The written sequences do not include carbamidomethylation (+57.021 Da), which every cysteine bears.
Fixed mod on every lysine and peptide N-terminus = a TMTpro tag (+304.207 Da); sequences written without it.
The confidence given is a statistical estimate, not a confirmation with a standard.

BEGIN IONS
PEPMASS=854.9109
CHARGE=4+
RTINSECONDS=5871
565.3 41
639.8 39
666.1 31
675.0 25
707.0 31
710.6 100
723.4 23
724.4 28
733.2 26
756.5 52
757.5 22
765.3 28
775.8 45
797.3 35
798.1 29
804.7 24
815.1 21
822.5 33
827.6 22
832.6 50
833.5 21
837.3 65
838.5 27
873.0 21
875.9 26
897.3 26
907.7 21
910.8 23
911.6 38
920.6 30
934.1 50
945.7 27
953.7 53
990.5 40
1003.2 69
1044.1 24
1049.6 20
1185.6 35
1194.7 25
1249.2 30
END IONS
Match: DLCQVEESTALLELVQDM(ox)QESINM(ox)ER
Confidence: strong, 90%
Mods: oxidation on M18 and oxidation on M24; Calculated monoisotopic mass: 3415.6118 Da; Precursor mass error: +0.8 ppm; Matched intensity: 34%; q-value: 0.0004; Order not shown by the fragments: D1-V5, E7-A10, L12-E13, Q16-E20, S21-I22, N23-R26
Identified fragments: y4 565.3, y11²⁺ 707.0, y12²⁺ 756.5, y6 765.3, b13²⁺ 897.3, b5 920.6, y15²⁺ 934.1, b14²⁺ 953.7, y16²⁺ 990.5, b15²⁺ 1003.2, b6 1049.6, y21²⁺ 1249.2

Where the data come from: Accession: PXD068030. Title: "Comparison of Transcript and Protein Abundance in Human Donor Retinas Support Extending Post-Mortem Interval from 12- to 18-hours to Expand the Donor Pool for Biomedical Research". Sample: Homo sapiens. Sample details: material: retina (macular punch inferior to fovea); mixed in multiplex: post-mortem interval 12 h and 18 h, 7 donors; fraction: high pH fraction 20% acetonitrile. Digestion: trypsin. Which instrument and fragmentation? Orbitrap Eclipse and CID. Fragment tolerance: 0.5 m/z.